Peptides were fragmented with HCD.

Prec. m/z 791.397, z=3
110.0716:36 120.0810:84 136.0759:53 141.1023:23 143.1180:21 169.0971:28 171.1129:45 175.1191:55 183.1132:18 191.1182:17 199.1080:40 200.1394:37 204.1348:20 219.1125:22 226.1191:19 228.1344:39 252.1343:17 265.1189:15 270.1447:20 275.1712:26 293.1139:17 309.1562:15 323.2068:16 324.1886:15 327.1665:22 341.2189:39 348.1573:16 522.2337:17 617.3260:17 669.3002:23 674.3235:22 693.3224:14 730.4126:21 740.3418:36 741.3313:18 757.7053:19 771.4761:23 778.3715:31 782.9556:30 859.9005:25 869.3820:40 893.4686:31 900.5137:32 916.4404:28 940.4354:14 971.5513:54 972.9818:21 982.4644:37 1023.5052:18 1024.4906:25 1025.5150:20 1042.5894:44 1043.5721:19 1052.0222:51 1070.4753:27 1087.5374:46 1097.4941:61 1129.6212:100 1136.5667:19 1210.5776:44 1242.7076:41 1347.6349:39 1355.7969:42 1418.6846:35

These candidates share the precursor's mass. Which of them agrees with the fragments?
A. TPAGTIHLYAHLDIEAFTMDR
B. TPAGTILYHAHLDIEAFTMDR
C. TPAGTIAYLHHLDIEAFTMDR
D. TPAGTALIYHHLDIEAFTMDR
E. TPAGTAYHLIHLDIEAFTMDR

(B)
Count of matched b and y ions: 19 for A, 21 for B, 18 for C, 17 for D and 17 for E.

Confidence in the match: high
Peak annotations: imm(F) 120.0810 | y9 1097.4941 | y1 175.1191 | imm(Y) 136.0759 | y18^2+ 1052.0222 | y19^2+ 1087.5374 | a2 171.1129 | y10 1210.5776 | y7 869.3820 | b2 199.1080 | y11 1347.6349 | y8 982.4644 | y6 740.3418 | imm(H) 110.0716 | y12 1418.6846 | y13^2+ 778.3715 | internal-PA 169.0971 | y15^2+ 916.4404 | y14^2+ 859.9005 | y5 669.3002 | internal-PA-28 141.1023 | b4 327.1665 | internal-AF 219.1125 | y11^2+ 674.3235 | y16^2+ 972.9818 | b3 270.1447 | internal-PAG 226.1191 | y17^2+ 1023.5052 | internal-AF-28 191.1182 | y4 522.2337 | b3-18 252.1343 | internal-EAF 348.1573 | b4-18 309.1562
Likely co-fragmented peptide: DGTTHQTSLELFM[+15.9949]YLNEVAGK (3+, m/z 790.72): y2 204.1348 | y3 275.1712 | y6 617.3260 | y7 730.4126 | y8 893.4686 | b10 1070.4753